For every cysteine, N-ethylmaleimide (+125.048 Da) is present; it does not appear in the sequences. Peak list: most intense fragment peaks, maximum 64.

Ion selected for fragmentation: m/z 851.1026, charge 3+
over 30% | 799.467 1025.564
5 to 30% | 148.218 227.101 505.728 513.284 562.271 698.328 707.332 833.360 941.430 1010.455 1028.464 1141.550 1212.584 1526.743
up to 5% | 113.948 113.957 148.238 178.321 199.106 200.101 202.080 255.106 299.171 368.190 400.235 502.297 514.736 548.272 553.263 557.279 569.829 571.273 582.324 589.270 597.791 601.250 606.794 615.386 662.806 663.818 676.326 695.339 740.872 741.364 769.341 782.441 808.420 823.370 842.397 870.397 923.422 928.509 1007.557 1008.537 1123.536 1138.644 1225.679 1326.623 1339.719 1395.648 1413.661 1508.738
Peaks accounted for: 502.297 y5, 615.386 y6 +L, 799.467 y8 +PS, 400.235 y8++, 928.509 y9 +E, 1025.564 y10 +P, 513.284 y10++, 1138.644 y11 +L, 569.829 y11++, 1225.679 y12 +S, 1339.719 y13 +N, 601.250 b6, 769.341 b8 +PA, 870.397 b9 +T, 941.430 b10 +A, 1028.464 b11 +S, 514.736 b11++, 1141.550 b12 +L, 571.273 b12++, 1212.584 b13 +A, 606.794 b13++, 1326.623 b14 +N, 663.818 b14++, 1413.661 b15 +S, 707.332 b15++, 1526.743 b16 +L, 782.441 y8-NH3, 1007.557 y10-H2O, 1008.537 y10-NH3, 923.422 b10-H2O, 1010.455 b11-H2O, 505.728 b11-H2O++, 1123.536 b12-H2O, 562.271 b12-H2O++, 597.791 b13-H2O++, 1395.648 b15-H2O, 698.328 b15-H2O++, 1508.738 b16-H2O, 842.397 a9, 199.106 int. PE-CO, 202.080 int. NS, 227.101 int. PE, 299.171 int. LAN, 582.324 int. PSLGNI
Sequence: AFGMHGPATASLANSLPEPSLGNIAK 99%
PTMs: none
Theoretical neutral mass: 2550.2901 Da
Mass error: -1.6 ppm
Explained intensity: 87%
Bonds covered: 14 of 25
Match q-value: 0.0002
Order not fixed by the main ion series: A1-G6, P7-A8, P19-S20, G22-K26

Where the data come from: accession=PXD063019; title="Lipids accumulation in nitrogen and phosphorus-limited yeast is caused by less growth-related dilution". The study's record names Yarrowia lipolytica and Rhodotorula toruloides. The sample: strain: IFO0880; material: cells; method: label-free data-dependent acquisition, Orbitrap Fusion Lumos. The proteins had been digested by trypsin. These are HCD spectra.